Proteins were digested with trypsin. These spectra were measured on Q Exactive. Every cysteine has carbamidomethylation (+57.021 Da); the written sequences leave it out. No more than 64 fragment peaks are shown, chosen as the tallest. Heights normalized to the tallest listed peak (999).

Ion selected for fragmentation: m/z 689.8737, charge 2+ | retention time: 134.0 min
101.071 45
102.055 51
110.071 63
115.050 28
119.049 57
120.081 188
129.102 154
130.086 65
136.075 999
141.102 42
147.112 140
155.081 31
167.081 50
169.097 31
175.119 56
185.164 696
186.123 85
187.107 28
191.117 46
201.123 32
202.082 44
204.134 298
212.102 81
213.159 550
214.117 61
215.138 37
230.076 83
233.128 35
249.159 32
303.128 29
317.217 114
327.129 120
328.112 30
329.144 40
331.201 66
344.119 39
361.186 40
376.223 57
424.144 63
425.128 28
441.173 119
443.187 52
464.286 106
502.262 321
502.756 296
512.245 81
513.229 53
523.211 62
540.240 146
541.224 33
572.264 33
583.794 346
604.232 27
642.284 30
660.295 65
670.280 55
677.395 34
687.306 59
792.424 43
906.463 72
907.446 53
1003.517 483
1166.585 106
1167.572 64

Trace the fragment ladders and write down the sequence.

From precursor m/z 689.8737 and charge 2+, the neutral mass comes to 1377.733 Da.

Series: y; read from: C-terminus; start: water plus a proton (19.018):
y1 147.112: +128.094 = K
y2 204.134: +57.022 = G
y3 317.217: +113.083 = L/I
y4 464.286: +147.069 = F
y6 677.395: +213.109 = a gap that may be G + R, or N + V (this step gives no order)
y7 792.424: +115.029 = D
y8 906.463: +114.039 = N
y9 1003.517: +97.054 = P
y10 1166.585: +163.068 = Y
From the last y ion to the intact peptide (MH+): 212.16 = a gap that may be L/I + V (this step gives no order)

The b series goes from the N-terminus, and its starting value is a proton (1.007):
b2 213.159: +212.152 = a gap that may be L/I + V (this step gives no order)
b3 376.223: +163.064 = Y

What the steps support is [gap 212.152]YPND[gap 213.109]FLGK; they leave the rest open. Each L may be isoleucine.

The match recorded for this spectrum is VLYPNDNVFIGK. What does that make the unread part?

The gap of 212.152 is VL, calculated 212.152.
The gap of 213.109 is NV, calculated 213.111.
Whole peptide: calculated 1377.729 Da, measured 1377.733.

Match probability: 0.99
Peak annotations: {"147.112": "y1", "204.134": "y2", "317.217": "y3", "464.286": "y4", "677.395": "y6", "792.424": "y7", "906.463": "y8", "1003.517": "y9", "502.262": "y9^2", "1166.585": "y10", "583.794": "y10^2", "213.159": "b2", "376.223": "b3", "129.102": "y1-18", "130.086": "y1-17", "186.123": "y2-18", "187.107": "y2-17", "185.164": "a2", "202.082": "internal ND-28", "212.102": "internal PN", "214.117": "internal NV", "230.076": "internal ND", "327.129": "internal PND", "329.144": "internal DNV", "344.119": "internal NDN", "361.186": "internal NVF", "441.173": "internal PNDN", "443.187": "internal NDNV", "540.240": "internal PNDNV", "687.306": "internal PNDNVF", "120.081": "Imm-F", "136.075": "Imm-Y"}